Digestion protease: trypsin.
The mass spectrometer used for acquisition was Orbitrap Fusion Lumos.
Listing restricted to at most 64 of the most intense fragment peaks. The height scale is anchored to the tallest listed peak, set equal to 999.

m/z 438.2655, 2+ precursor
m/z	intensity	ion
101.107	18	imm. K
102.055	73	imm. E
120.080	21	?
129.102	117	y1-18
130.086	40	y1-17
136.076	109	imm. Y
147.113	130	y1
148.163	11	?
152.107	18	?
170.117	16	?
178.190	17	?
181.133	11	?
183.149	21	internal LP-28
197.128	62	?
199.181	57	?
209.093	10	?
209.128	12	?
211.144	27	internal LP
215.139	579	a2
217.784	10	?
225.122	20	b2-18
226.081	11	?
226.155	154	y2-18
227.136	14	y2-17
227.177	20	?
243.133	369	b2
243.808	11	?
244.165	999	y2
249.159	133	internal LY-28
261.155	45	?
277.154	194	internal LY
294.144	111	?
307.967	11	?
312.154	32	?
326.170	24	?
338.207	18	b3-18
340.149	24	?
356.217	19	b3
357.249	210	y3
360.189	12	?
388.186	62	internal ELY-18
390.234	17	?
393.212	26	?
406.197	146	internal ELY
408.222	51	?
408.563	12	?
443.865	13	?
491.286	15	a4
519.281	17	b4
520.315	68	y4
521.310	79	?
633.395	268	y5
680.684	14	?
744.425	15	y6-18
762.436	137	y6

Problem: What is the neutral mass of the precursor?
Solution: 874.516 Da; that is (m/z − 1.00728) times 2.

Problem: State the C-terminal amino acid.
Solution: The residue is lysine (K).

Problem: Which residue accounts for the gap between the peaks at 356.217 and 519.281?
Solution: Observed difference: 163.064. Matching residue: tyrosine (Y). Residue mass: 163.063.

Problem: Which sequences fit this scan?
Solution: LELYLPK (0.99)

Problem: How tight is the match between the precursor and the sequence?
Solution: theoretical_mz=438.2655; error=0.0 ppm.

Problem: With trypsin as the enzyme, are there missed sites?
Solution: No, none.